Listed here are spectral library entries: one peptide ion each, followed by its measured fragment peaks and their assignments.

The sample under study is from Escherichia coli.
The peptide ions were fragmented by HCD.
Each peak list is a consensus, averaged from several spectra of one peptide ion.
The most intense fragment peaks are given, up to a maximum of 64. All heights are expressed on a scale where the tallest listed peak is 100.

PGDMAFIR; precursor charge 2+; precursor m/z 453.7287
<peaks>
• mz 69.071 abund 1
• mz 70.066 abund 100 [imm P]
• mz 72.081 abund 7
• mz 84.045 abund 4
• mz 84.081 abund 2
• mz 86.097 abund 40 [imm L/I]
• mz 101.071 abund 3
• mz 102.055 abund 4
• mz 104.053 abund 2 [imm M]
• mz 110.072 abund 12
• mz 120.081 abund 10 [imm F]
• mz 124.496 abund 2
• mz 124.506 abund 2
• mz 124.513 abund 1
• mz 124.520 abund 2
• mz 124.530 abund 2
• mz 124.538 abund 1
• mz 124.545 abund 2
• mz 124.553 abund 1
• mz 127.087 abund 7 [a2]
• mz 129.102 abund 3
• mz 136.076 abund 3
• mz 141.102 abund 1
• mz 147.113 abund 2
• mz 155.081 abund 9 [b2]
• mz 158.092 abund 2 [y1-NH3]
• mz 159.092 abund 2
• mz 170.060 abund 1
• mz 175.119 abund 12 [y1]
• mz 178.134 abund 1
• mz 183.113 abund 1
• mz 185.128 abund 1
• mz 198.123 abund 2
• mz 223.155 abund 7
• mz 233.165 abund 1
• mz 243.134 abund 3
• mz 251.150 abund 5
• mz 270.108 abund 14 [b3]
• mz 271.176 abund 2 [y2-NH3]
• mz 288.203 abund 2 [y2]
• mz 296.196 abund 2
• mz 301.782 abund 2
• mz 304.176 abund 10
• mz 322.187 abund 7
• mz 324.192 abund 1
• mz 325.150 abund 1
• mz 359.203 abund 3
• mz 375.133 abund 1 [int(GDMA)]
• mz 414.209 abund 2
• mz 418.244 abund 1 [y3-NH3]
• mz 425.232 abund 1
• mz 435.271 abund 3 [y3]
• mz 458.272 abund 1
• mz 506.308 abund 7 [y4]
• mz 527.292 abund 2
• mz 557.339 abund 1
• mz 637.349 abund 6 [y5]
• mz 752.375 abund 2 [y6]
• mz 809.396 abund 3 [y7]
</peaks>
Match probability: 99%

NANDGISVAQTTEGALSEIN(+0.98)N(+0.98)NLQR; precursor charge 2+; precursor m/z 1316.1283
<peaks>
• mz 158.093 abund 21 [a2]
• mz 175.119 abund 44 [y1]
• mz 186.088 abund 25 [b2]
• mz 283.105 abund 12 [b3-NH3]
• mz 287.100 abund 16 [int(NDG)]
• mz 303.178 abund 13 [y2]
• mz 341.108 abund 11
• mz 355.161 abund 13
• mz 438.127 abund 15
• mz 455.153 abund 16 [b5-NH3]
• mz 472.180 abund 15 [b5]
• mz 530.305 abund 100 [y4]
• mz 540.242 abund 18
• mz 551.211 abund 12
• mz 557.268 abund 12
• mz 645.332 abund 66 [y5]
• mz 655.269 abund 12 [b7-NH3]
• mz 760.361 abund 35 [y6]
• mz 873.450 abund 21 [y7]
• mz 1089.521 abund 33 [y9]
• mz 1202.606 abund 21 [y10]
• mz 1330.662 abund 37 [y12]
• mz 1459.713 abund 18 [y13]
• mz 1560.760 abund 22 [y14]
• mz 1661.813 abund 25 [y15]
• mz 1662.795 abund 23 [y15 M+1]
• mz 1772.852 abund 15 [y16-NH3]
• mz 1789.872 abund 19 [y16]
• mz 1859.952 abund 14
• mz 1860.893 abund 45 [y17]
</peaks>
Match probability: 90%
Runners-up: NANDGISVAQTTEGALSEIN(+0.98)NN(+0.98)LQR	5%

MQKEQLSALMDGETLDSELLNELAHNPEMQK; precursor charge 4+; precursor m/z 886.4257
<peaks>
• mz 258.147 abund 12 [y2-NH3]
• mz 260.109 abund 18 [b2]
• mz 260.145 abund 13
• mz 286.142 abund 13
• mz 296.199 abund 10
• mz 301.251 abund 100
• mz 326.174 abund 14
• mz 373.230 abund 12
• mz 406.216 abund 15 [y3]
• mz 458.736 abund 15 [b8++]
• mz 486.265 abund 11
• mz 501.282 abund 10
• mz 632.312 abund 44 [y5]
• mz 645.308 abund 10 [b5]
• mz 685.436 abund 23
• mz 746.347 abund 25
• mz 758.393 abund 16 [b6]
• mz 768.904 abund 10 [y13++]
• mz 787.399 abund 9
• mz 791.942 abund 52
• mz 799.938 abund 20
• mz 833.448 abund 13
• mz 834.469 abund 10
• mz 865.467 abund 38
• mz 876.940 abund 24 [y15++]
• mz 881.463 abund 10
• mz 883.416 abund 28 [y7]
• mz 898.455 abund 13 [b8-H2O]
• mz 899.446 abund 9 [b8-NH3]
• mz 916.461 abund 34 [b8]
• mz 922.002 abund 11
• mz 934.449 abund 45 [y16++]
• mz 954.452 abund 26 [y8]
• mz 972.530 abund 15
• mz 986.939 abund 11
• mz 990.998 abund 28 [y17++]
• mz 998.600 abund 14
• mz 1002.023 abund 36
• mz 1029.549 abund 25 [b9]
• mz 1030.545 abund 36
• mz 1032.630 abund 18
• mz 1041.520 abund 38 [y18++]
• mz 1058.564 abund 40
• mz 1067.539 abund 17 [y9]
• mz 1086.579 abund 10
• mz 1106.544 abund 14
• mz 1115.604 abund 9
• mz 1134.561 abund 31 [y20++]
• mz 1143.626 abund 43
• mz 1144.603 abund 24
• mz 1172.615 abund 14
• mz 1183.559 abund 14 [y21-NH3++]
• mz 1192.075 abund 40 [y21++]
• mz 1196.587 abund 11 [y10]
• mz 1200.169 abund 38
• mz 1229.656 abund 9
• mz 1242.741 abund 13
• mz 1244.735 abund 10
• mz 1249.083 abund 10 [y22-NH3++]
• mz 1257.591 abund 23 [y22++]
• mz 1259.755 abund 40
• mz 1310.627 abund 29 [y11]
• mz 1423.713 abund 18 [y12]
• mz 1582.877 abund 19
</peaks>
Match probability: 99%